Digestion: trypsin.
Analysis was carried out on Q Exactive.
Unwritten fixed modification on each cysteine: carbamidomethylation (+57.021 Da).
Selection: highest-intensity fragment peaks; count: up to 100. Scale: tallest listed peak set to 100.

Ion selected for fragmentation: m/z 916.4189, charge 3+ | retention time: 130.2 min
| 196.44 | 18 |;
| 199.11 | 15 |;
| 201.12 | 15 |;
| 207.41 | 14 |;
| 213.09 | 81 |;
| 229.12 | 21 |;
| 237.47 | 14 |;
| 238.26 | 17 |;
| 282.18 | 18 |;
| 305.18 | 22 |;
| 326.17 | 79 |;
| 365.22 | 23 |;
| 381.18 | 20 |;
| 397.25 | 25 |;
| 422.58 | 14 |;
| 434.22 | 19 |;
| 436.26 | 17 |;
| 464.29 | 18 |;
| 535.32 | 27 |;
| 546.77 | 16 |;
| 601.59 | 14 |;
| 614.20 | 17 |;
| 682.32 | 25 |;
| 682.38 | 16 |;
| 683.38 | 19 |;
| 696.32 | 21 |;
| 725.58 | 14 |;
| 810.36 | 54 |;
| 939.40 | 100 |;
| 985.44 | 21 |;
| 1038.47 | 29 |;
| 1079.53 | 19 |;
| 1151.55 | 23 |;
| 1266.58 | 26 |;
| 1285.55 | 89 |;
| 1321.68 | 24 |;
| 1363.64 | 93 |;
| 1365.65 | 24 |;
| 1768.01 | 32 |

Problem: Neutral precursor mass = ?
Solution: 2746.235 Da, obtained as 3 × (m/z − 1.00728).

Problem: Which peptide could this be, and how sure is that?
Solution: APIATVEEEDDDVPDLVENFDEASK
Match confidence: very high, 99%

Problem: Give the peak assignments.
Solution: 305.18 y3 +ASK; 434.22 y4 +E; 696.32 y6 +FD; 810.36 y7 +N; 939.40 y8 +E; 1038.47 y9 +V; 1151.55 y10 +L; 1266.58 y11 +D; 1363.64 y12 +P; 682.32 y12²⁺; 282.18 b3 +API; 682.38 b7; 1285.55 b12; 436.26 b5-H2O; 535.32 b6-H2O; 201.12 int. TV; 213.09 int. PD; 229.12 int. VE; 326.17 int. PDL

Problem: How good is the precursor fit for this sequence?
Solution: The calculated m/z equals 916.4188; accordingly, the error equals +0.1 ppm.